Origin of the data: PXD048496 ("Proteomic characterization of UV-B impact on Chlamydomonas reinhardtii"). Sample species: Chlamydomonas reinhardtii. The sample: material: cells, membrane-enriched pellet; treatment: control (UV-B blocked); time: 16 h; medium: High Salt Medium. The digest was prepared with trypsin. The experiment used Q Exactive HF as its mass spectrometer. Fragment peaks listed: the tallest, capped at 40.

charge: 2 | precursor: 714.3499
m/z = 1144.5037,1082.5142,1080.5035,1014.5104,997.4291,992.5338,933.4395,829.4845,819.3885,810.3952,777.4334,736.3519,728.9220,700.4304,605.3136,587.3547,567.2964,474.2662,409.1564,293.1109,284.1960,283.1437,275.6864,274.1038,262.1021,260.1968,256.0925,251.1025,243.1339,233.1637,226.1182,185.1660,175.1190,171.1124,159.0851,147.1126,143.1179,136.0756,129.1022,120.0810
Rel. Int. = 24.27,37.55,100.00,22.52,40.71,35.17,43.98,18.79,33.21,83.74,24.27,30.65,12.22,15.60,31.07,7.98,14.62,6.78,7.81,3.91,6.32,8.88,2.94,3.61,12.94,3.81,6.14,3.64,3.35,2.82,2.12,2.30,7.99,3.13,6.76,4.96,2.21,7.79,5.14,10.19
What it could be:
- LGIFNM[Oxidation]MSEELK | 98%
PTMs: oxidation on M6; Chemical formula: C62H102N14O20S2; Mass error: +1.1 ppm; Matched intensity: 50%; Cleavages seen: 7 of 11; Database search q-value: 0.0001; Protein's organism: Chlamydomonas reinhardtii; Measured neutral mass: 1426.685 Da
Marked peaks:
* 147.1126 = y1
* 260.1968 = y2
* 605.3136 = y5
* 736.3519 = y6
* 997.4291 = y8
* 1144.5037 = y9
* 171.1124 = b2
* 284.1960 = b3
* 129.1022 = y1-H2O
* 819.3885 = y7-CH4SO
* 933.4395 = y8-CH4SO
* 1080.5035 = y9-CH4SO
* 143.1179 = a2
* 409.1564 = FNM[Oxidation] internal
* 120.0810 = imm F